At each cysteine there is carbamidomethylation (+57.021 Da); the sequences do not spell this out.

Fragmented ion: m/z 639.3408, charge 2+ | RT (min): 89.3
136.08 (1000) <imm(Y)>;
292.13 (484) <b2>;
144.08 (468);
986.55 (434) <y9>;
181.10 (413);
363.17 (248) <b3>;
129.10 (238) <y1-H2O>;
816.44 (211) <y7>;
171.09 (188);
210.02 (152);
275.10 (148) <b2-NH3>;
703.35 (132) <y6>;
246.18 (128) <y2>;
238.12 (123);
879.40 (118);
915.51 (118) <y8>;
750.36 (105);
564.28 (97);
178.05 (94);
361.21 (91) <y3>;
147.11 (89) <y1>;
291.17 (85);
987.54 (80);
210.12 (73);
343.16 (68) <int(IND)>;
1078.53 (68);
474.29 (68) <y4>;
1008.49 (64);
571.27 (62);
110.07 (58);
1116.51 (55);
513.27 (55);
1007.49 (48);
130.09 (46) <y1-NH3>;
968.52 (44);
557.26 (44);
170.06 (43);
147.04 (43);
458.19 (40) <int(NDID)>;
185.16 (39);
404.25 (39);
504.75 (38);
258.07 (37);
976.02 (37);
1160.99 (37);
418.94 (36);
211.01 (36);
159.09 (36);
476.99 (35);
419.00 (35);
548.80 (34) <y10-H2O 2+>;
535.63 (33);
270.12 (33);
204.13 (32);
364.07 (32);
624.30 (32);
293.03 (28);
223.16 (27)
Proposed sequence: YQAVINDIDVK (99%)
Modifications: none
Precursor error: +0.6 ppm
Order not shown by the fragments: Y1-Q2, N6-D7

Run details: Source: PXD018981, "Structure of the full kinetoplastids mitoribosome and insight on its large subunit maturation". Organisms in this study: Leishmania tarentolae and Trypanosoma cruzi cruzi. Cryo-EM study of mitoribosomes purified from the kinetoplastid parasites Leishmania tarentolae and Trypanosoma cruzi. Proteomics of the purified mitoribosome samples identifies their protein composition. The two species are analysed separately, without a treatment comparison. Enzymatic digestion was performed using trypsin. MS instrument: Q Exactive.